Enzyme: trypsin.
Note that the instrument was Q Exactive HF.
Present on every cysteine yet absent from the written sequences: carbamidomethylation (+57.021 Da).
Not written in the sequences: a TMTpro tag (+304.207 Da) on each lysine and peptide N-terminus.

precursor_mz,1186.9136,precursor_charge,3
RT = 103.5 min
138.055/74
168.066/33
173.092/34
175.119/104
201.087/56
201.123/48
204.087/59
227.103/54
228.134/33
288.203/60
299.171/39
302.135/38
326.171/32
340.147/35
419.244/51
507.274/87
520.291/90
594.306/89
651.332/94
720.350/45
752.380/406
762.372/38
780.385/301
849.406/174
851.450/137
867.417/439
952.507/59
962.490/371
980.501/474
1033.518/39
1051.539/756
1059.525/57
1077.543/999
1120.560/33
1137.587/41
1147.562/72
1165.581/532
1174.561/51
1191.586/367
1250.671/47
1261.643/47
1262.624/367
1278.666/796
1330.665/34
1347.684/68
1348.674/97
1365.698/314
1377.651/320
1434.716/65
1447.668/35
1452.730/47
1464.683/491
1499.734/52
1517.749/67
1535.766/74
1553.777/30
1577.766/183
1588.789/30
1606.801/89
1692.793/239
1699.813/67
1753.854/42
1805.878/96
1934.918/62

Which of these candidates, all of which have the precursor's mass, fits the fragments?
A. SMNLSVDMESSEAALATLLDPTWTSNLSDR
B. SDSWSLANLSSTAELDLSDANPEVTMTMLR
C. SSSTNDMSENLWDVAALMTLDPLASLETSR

The answer is B. Matched b and y ions stand at 3 for A, 29 for B and 1 for C.

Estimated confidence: very high
Fragment assignments: y(9) at 1077.543, b(9) at 1278.666, b(7) at 1051.539, b(8) at 1165.581, y(13) at 1464.683, b(6) at 980.501, b(5) at 867.417, y(6) at 752.380, b(6)-H2O at 962.490, y(11) at 1262.624, y(10) at 1191.586, y(12) at 1377.651, b(10) at 1365.698, b(4) at 780.385, y(15) at 1692.793, y(14) at 1577.766, b(5)-H2O at 849.406, y(7) at 851.450, y(1) at 175.119, b(10)-NH3 at 1348.674, y(16) at 1805.878, y(5) at 651.332, y(4) at 520.291, b(3) at 594.306, b(13)-H2O at 1606.801, b(2) at 507.274, b(12)-H2O at 1535.766, b(8)-H2O at 1147.562, b(10)-H2O at 1347.684, b(11)-H2O at 1434.716, y(17) at 1934.918, y(2) at 288.203, a(6) at 952.507, y(9)-H2O at 1059.525, int AE at 201.087, int PE at 227.103, y(3) at 419.244, y(10)-NH3 at 1174.561, int SL at 201.123, b(9)-NH3 at 1261.643, b(11) at 1452.730, a(9) at 1250.671, b(14) at 1753.854, a(8) at 1137.587, int LAN at 299.171, int TAE at 302.135, b(4)-H2O at 762.372, y(13)-NH3 at 1447.668, int TA at 173.092, int NL at 228.134, y(5) 2+ at 326.171, b(12) at 1553.777